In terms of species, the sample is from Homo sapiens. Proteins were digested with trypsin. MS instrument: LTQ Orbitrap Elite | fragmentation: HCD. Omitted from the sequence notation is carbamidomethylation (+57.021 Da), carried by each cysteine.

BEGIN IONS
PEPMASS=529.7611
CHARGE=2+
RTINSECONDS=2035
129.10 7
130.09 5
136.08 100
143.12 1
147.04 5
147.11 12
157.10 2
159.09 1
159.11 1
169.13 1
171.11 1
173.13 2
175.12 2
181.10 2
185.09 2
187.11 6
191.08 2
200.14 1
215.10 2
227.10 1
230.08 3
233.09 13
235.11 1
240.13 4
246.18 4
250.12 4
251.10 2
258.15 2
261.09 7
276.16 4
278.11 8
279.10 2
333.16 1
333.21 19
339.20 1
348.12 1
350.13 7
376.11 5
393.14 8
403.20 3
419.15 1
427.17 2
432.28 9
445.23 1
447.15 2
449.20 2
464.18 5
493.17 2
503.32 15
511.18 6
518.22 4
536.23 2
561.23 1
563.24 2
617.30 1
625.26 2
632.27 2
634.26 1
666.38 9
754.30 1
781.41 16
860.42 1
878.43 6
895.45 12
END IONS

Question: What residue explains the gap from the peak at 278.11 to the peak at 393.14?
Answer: gap=115.03; residue=aspartate (D); residue mass=115.03

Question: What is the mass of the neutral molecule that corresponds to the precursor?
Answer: It is 1057.508 Da, since (m/z − 1.00728) × 2 gives that value.

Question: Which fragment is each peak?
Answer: y1-H2O 129.10 | y1-NH3 130.09 | immonium Y 136.08 | int AV-CO 143.12 | y1 147.11 | int VS-CO 159.11 | int AV 171.11 | int VS 187.11 | int ND 230.08 | int YA 235.11 | int AVS-H2O 240.13 | y2 246.18 | a2 250.12 | int DY-CO 251.10 | int AVS 258.15 | b2-NH3 261.09 | b2 278.11 | int DY 279.10 | y3 333.21 | int DYA 350.13 | b3-NH3 376.11 | b3 393.14 | y4 432.28 | int DYAV 449.20 | int NDYA 464.18 | y5 503.32 | y6 666.38 | y7 781.41 | y8-NH3 878.43 | y8 895.45

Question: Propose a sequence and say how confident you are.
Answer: YNDYAVSVK
P(correct): 0.99